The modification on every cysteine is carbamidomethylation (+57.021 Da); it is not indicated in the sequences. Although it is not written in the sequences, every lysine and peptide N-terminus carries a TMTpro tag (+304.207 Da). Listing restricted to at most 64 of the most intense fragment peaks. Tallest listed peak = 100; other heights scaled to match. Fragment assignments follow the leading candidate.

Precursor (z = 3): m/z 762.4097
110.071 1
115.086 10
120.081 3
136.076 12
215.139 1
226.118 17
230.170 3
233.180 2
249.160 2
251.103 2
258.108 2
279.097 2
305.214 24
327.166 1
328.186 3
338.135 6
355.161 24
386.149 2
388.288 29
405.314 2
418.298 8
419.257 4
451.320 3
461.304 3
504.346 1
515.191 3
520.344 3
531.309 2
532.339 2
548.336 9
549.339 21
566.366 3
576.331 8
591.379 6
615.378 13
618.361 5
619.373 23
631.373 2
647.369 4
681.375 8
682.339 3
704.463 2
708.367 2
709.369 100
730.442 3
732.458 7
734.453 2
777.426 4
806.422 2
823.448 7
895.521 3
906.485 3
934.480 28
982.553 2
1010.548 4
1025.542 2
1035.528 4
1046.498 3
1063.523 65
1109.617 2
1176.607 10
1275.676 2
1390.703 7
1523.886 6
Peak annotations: y1 +K (451.32) | y2 +D(-h2o) (548.34) | y3 +A (619.37) | y4 +I (732.46) | y5 +Y (895.52) | y6 +D (1010.55) | y7 +V (1109.62) | b1 +L (418.30) | b2 +M (549.34) | b3 +C (709.37) | b4 +P (806.42) | b5 +Q (934.48) | b6 +E (1063.52) | b7 +I (1176.61) | b8 +V (1275.68) | b9 +D (1390.70) | y2-NH3 (531.31) | b6-NH3 (1046.50) | a3 (681.38) | a5 (906.49) | a6 (1035.53) | PQ internal (226.12) | DY-CO internal (251.10) | QE internal (258.11) | DY internal (279.10) | IVD internal (328.19) | PQE internal (355.16) | CPQ internal (386.15) | CPQE internal (515.19) | PQEIVD internal (682.34) | imm. Y (136.08) | tag ion (305.21)
Peptide: LMCPQEIVDYIAD(-h2o)K
Certainty: 90%
Next best: nothing close
Elemental formula: C90[13C]14H167N19[15N]4O29S2; Calculated monoisotopic mass: 2284.2093 Da; Matched intensity: 74%; Cleavages seen: 13 of 13; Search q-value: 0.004

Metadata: The sample material stems from Rattus norvegicus. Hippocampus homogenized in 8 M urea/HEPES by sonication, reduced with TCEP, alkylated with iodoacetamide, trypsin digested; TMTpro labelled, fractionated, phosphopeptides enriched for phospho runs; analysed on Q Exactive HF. Sample details: material: hippocampus; time: aged (70 weeks old at start); tmt mix: ethanol gavage and water gavage rats; fraction: 12. For digestion, trypsin was used. Run on Q Exactive HF.